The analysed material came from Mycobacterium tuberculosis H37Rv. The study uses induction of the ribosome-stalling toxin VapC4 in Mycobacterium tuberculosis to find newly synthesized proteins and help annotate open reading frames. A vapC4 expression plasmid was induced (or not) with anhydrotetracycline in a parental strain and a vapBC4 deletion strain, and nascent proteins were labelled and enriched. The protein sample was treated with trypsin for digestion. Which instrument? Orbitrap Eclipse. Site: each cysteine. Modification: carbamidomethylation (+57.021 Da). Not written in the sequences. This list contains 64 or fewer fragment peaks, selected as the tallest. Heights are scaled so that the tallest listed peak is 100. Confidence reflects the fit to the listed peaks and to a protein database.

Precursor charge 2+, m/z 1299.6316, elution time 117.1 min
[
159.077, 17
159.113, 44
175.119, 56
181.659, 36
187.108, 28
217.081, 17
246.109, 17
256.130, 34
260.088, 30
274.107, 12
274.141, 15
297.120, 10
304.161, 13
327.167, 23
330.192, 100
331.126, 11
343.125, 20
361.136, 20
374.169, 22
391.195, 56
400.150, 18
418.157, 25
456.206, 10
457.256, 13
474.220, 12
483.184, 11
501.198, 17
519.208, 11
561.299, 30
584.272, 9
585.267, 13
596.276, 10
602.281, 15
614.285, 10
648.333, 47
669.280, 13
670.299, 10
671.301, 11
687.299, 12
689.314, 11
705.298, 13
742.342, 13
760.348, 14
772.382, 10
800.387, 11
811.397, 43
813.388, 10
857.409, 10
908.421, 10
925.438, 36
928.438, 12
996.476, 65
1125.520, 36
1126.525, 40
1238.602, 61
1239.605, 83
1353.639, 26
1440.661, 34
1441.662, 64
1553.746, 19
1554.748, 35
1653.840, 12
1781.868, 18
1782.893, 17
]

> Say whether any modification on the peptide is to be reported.
No, nothing to report.

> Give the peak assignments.
175.119 -> y1, 304.161 -> y2, 391.195 -> y3, 561.299 -> y5, 648.333 -> y6, 811.397 -> y7, 925.438 -> y8, 996.476 -> y9, 1125.520 -> y10, 1238.602 -> y11, 1353.639 -> y12, 1440.661 -> y13, 1553.746 -> y14, 187.108 -> b2, 274.141 -> b3, 374.169 -> y3-NH3, 256.130 -> b3-H2O, 327.167 -> b4-H2O, 687.299 -> b8-H2O, 857.409 -> b10-H2O, 928.438 -> b11-H2O, 159.113 -> a2, 159.077 -> int. SA, 217.081 -> int. DT, 246.109 -> int. SAS, 260.088 -> int. SGD, 331.126 -> int. ASGD, 361.136 -> int. SGDT, 1126.525 -> y10 iso1, 1239.605 -> y11 iso1, 1554.748 -> y14 iso1

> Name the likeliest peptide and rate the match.
SVSASGDTLGAVISDLEANYSGISER (prob. 0.99)

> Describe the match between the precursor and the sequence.
Error +1.1 ppm vs. calculated m/z 1299.6301.

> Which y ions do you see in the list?
y1, y2, y3, y5, y6, y7, y8, y9, y10, y11, y12, y13 and y14.